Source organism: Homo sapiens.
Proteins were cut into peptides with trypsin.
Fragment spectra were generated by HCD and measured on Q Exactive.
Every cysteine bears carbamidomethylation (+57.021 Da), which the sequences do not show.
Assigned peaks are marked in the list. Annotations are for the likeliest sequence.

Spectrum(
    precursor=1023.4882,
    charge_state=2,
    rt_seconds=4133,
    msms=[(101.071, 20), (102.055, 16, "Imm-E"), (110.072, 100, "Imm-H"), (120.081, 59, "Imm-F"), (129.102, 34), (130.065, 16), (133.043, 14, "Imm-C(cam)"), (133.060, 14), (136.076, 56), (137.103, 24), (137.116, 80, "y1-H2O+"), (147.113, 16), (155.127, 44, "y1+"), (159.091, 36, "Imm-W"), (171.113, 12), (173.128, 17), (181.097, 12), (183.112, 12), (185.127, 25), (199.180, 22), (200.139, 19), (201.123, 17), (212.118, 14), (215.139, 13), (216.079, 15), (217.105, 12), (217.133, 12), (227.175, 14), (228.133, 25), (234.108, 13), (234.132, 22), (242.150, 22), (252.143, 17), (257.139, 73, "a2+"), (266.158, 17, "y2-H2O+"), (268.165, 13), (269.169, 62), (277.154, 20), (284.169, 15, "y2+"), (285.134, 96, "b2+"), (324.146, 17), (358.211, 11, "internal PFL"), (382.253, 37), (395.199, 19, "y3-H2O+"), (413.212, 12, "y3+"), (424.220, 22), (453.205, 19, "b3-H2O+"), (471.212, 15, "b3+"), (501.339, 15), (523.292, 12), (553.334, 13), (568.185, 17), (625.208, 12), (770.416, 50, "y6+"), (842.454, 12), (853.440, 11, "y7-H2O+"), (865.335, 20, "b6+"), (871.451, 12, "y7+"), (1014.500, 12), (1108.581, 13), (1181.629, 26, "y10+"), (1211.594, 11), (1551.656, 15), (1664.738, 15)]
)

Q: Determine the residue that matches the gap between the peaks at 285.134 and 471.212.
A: The step is 186.078; tryptophan (W) has residue mass 186.079 and matches it.

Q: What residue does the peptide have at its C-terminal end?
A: Lysine [K].

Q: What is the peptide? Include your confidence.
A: HFWSCFPVNTPFLEEK[Label:13C(6)15N(2)] (0.99)

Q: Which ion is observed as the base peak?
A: m/z 110.072 corresponds to Imm-H, i.e. the immonium ion of histidine.